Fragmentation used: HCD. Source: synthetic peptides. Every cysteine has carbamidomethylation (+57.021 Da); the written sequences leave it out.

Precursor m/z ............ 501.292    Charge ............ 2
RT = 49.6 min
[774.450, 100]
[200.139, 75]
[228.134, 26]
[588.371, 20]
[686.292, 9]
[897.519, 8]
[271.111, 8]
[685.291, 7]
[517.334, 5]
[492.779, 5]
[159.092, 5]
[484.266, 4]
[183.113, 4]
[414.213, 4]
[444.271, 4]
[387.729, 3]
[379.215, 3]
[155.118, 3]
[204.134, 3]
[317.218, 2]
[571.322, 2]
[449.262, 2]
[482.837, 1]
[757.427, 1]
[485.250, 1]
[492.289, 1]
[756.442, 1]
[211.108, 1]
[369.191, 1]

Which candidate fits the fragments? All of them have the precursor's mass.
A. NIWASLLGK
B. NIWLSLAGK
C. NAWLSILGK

A, that is, NIWASLLGK.

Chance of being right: 99%
Ions assigned: Imm-W (159.09), a2 (200.14), y2 (204.13), b2-NH3 (211.11), b2 (228.13), y3 (317.22), y7-NH3^2 (379.22), y7^2 (387.73), b3 (414.21), y8^2 (444.27), b4 (485.25), p-H2O^2 (492.29), p-NH3^2 (492.78), y5 (517.33), y6 (588.37), y7-H2O (756.44), y7-NH3 (757.43), y7 (774.45)